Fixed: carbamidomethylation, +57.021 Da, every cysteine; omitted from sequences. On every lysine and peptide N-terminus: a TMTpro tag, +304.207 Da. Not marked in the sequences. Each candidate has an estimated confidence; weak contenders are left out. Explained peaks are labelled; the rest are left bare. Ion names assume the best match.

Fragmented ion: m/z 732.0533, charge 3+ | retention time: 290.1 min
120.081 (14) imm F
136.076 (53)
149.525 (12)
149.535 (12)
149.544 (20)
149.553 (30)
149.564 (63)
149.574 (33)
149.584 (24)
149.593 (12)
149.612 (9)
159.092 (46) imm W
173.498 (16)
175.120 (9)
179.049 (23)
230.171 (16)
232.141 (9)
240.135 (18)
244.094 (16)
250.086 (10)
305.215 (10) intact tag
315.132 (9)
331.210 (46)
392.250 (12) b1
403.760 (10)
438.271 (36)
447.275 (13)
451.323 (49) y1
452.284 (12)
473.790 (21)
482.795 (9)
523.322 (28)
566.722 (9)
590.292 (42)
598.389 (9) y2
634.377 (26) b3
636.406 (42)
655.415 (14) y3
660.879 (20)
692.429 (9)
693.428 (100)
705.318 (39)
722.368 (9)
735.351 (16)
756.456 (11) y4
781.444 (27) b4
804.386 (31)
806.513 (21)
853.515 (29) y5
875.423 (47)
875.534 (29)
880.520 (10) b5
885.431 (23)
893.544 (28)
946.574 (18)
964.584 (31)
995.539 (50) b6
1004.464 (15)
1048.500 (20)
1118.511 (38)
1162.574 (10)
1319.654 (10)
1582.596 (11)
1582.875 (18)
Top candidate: SIQ[Deamidated]FVDWCPTGFK
Estimated confidence: secure
Mods: deamidation on Q3; Chemical formula: C90[13C]14H154N18[15N]4O27S; Explained intensity: 20%; Neutral mass: 2193.138 Da

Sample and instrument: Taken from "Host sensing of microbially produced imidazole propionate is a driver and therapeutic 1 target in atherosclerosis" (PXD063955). Species of origin: Mus musculus. Proteolysis was carried out with trypsin. Measured on Orbitrap Fusion (HCD).